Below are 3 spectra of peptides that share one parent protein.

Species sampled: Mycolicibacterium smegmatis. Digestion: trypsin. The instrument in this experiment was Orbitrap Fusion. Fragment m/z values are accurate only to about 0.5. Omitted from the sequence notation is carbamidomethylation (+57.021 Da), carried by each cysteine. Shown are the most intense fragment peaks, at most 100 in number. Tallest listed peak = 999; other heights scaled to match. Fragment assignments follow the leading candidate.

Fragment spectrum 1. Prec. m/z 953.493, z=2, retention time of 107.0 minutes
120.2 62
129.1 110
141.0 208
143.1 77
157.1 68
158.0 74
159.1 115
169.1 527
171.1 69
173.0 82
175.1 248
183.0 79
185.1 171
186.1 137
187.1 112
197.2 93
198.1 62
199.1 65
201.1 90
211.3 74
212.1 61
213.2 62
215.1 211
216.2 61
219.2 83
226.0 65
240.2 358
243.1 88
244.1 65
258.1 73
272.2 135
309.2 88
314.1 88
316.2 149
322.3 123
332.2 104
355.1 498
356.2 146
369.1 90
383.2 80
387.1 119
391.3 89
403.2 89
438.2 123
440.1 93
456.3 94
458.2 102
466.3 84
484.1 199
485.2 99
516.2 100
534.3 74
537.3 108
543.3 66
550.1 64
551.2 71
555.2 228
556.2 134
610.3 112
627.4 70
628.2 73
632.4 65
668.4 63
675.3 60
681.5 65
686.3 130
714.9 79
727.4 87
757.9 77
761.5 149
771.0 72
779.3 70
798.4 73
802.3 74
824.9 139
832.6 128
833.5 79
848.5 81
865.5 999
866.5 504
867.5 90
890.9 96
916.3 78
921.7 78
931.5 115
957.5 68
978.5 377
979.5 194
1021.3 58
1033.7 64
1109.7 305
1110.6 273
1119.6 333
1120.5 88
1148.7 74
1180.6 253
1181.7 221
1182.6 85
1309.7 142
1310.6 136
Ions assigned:
mz,ion
120.2,immonium F
157.1,y_1-H2O
175.1,y_1
215.1,a_2
243.1,b_2
322.3,b_3-H2O
383.2,a_4
516.2,y_4-H2O
534.3,y_4
555.2,y_9²⁺
681.5,y_5
779.3,b_8-H2O
832.6,y_15²⁺
848.5,y_7-NH3
865.5,y_7
866.5,y_7 M+1
978.5,y_8
979.5,y_8 M+1
1109.7,y_9
1180.6,y_10
1181.7,y_10 M+1
1309.7,y_11
1310.6,y_11 M+1
Call: ELPAADEAMLPSFVFLR
Certainty: 0.99

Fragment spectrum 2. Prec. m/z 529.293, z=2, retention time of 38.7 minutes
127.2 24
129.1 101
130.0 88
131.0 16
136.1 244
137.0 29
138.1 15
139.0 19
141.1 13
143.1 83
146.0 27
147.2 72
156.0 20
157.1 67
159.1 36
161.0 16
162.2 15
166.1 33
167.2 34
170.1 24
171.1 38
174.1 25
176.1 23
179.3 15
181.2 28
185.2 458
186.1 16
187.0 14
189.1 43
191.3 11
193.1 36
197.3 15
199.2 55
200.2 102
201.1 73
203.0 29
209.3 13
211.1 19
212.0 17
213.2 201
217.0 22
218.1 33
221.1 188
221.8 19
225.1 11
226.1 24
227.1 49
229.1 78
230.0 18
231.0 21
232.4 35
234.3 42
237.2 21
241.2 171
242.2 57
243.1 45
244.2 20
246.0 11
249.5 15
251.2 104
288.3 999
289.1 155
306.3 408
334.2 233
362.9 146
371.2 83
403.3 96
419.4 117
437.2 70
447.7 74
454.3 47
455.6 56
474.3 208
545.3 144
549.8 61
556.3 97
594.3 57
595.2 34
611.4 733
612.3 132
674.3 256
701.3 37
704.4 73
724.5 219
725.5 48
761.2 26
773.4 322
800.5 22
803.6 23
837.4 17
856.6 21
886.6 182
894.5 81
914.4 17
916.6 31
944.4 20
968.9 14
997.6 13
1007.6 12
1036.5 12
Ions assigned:
mz,ion
157.1,y_1-H2O
193.1,a_2
203.0,b_2-H2O
221.1,b_2
288.3,y_2
306.3,a_3 or y_5²⁺
334.2,b_3
362.9,y_6²⁺
403.3,y_3
419.4,y_7²⁺
474.3,y_4
556.3,a_5
594.3,y_5-NH3
611.4,y_5
612.3,y_5 M+1
724.5,y_6
725.5,y_6 M+1
894.5,y_8
Call: YGLIHADLR
Certainty: 0.99

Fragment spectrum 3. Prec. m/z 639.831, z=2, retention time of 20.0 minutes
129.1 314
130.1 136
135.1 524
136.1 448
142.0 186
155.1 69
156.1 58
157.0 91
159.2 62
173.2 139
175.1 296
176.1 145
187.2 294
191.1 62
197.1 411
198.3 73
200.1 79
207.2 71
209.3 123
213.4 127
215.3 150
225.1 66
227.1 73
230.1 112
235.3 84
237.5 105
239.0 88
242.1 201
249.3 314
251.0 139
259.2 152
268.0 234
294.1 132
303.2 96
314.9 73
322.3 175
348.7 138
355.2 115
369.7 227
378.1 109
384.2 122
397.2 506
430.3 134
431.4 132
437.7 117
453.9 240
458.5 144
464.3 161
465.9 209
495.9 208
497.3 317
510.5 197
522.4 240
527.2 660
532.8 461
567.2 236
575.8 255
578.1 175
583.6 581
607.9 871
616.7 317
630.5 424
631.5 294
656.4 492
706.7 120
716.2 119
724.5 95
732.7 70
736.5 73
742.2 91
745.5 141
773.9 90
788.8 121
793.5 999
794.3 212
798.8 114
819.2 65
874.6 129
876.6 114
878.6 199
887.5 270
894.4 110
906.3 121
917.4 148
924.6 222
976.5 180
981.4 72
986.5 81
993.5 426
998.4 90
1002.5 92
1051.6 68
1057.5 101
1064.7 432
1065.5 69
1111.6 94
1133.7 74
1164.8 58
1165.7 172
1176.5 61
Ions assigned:
mz,ion
175.1,y_1
187.2,a_2
197.1,b_2-H2O
215.3,b_2
303.2,y_2
355.2,b_4-H2O
397.2,y_6²⁺
453.9,y_7²⁺
497.3,y_8²⁺
527.2,y_4
532.8,y_9²⁺
583.6,y_10²⁺
630.5,precursor-H2O²⁺
656.4,y_5
724.5,a_7
793.5,y_6
794.3,y_6 M+1
976.5,b_9 or y_8-NH3
993.5,y_8
1064.7,y_9
1165.7,y_10
Call: ITASLHEHSQR
Certainty: 0.99

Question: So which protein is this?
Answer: Aminoglycoside phosphotransferase (MSMEG_0270, A0QP47).

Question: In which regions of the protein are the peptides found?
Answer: ITASLHEHSQR (133-143), YGLIHADLR (205-213), ELPAADEAMLPSFVFLR (274-290).

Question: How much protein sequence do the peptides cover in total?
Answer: 11% of the sequence (37 out of 334 residues).